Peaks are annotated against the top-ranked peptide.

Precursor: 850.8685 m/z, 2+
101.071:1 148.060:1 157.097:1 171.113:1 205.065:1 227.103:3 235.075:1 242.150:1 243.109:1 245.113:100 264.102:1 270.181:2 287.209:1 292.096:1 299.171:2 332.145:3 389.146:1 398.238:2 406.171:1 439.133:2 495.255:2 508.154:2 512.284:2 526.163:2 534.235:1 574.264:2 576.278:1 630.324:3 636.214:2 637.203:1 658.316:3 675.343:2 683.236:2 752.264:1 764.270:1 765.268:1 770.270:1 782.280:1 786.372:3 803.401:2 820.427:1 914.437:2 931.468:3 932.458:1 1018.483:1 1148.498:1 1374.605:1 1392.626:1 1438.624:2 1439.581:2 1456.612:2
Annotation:
y(1): 148.060
y(2): 245.113
y(3): 332.145
y(6): 683.236
y(7): 770.270
b(2): 157.097
b(3): 270.181
b(4): 398.238
b(5): 512.284
b(6): 675.343
b(7): 803.401
b(8): 931.468
b(9): 1018.483
b(13): 1456.612
y(2)-H2O: 227.103
y(7)-H2O: 752.264
b(5)-NH3: 495.255
b(6)-NH3: 658.316
b(7)-NH3: 786.372
b(8)-NH3: 914.437
b(10)-NH3: 1148.498
b(13)-CH4SO: 1392.626
b(13)-H2O: 1438.624
b(13)-NH3: 1439.581
GI internal: 171.113
M[Oxidation]G internal: 205.065
SM[Oxidation] internal: 235.075
IQ internal: 242.150
QN internal: 243.109
M[Oxidation]GS internal: 292.096
GIQ internal: 299.171
M[Oxidation]GSP internal: 389.146
QNY internal: 406.171
SM[Oxidation]M[Oxidation]G internal: 439.133
imm(Q): 101.071
Peptide matches:
  VGIQNYQQSM[Oxidation]M[Oxidation]GSPE, 0.99
Molecular formula: C69H109N19O27S2 | Calculated mass: 1699.7182 Da | Error: +2.5 ppm | Explained intensity: 87% | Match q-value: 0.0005 | Protein: Bacterioferritin (bfr, A0AAW9CXP3) | Location: 144-158 | Species: Burkholderia thailandensis | Order not shown by the fragments: V1-G2, M10-G12

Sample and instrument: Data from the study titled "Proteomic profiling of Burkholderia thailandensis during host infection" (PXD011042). Species listed for the study: Homo sapiens and Burkholderia thailandensis. The study applies BONCAT labelling (azidonorleucine incorporated through an engineered methionyl-tRNA synthetase, then biotin click chemistry and streptavidin enrichment) to Burkholderia thailandensis. It profiles the bacterial proteome during infection of A549 human lung epithelial cells and compares it with bacterial monoculture in LB. Input lysates and enriched eluates were analysed, with three biological replicates per condition for the quantitative comparison. Click reaction with biotin-alkyne and streptavidin enrichment; short SDS-PAGE lane cut into 10 bands, in-gel trypsin digestion; nanoLC C18 coupled to Q Exactive, data-dependent top-15, label-free spectral counting. Peptides were generated by digestion with trypsin. Data acquired on Q Exactive.